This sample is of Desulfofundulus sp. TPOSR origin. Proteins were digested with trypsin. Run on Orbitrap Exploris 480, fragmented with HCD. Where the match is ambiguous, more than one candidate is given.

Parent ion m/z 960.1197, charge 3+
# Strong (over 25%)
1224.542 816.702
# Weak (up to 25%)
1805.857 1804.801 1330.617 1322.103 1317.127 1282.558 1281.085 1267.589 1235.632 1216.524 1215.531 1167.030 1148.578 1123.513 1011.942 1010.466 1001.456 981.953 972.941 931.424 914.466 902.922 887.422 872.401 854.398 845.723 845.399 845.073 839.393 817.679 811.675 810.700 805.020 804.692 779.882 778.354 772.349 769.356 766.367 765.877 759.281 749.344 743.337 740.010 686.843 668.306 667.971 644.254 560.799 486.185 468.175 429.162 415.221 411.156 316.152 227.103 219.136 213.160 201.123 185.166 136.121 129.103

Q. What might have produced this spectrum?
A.
#1 SIRETVNNPHSHWMDGTGPESDIVIS: 99%

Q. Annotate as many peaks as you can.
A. 219.136 [y2]; 201.123 [b2]; 914.466 [b8]; 1148.578 [b10]; 1235.632 [b11]; 686.843 [b12 2+]; 779.882 [b13 2+]; 845.399 [b14 2+]; 1804.801 [b15]; 902.922 [b15 2+]; 931.424 [b16 2+]; 981.953 [b17 2+]; 1010.466 [b18 2+]; 1123.513 [b20 2+]; 1167.030 [b21 2+]; 1224.542 [b22 2+]; 1281.085 [b23 2+]; 1330.617 [b24 2+]; 972.941 [b17-H2O 2+]; 1001.456 [b18-H2O 2+]; 1215.531 [b22-H2O 2+]; 1322.103 [b24-NH3 2+]; 185.166 [internal IV-CO]; 213.160 [internal IV]; 227.103 [internal PE]; 316.152 [internal SDI]; 415.221 [internal SDIV]; 429.162 [internal PESD]

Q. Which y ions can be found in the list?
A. y2.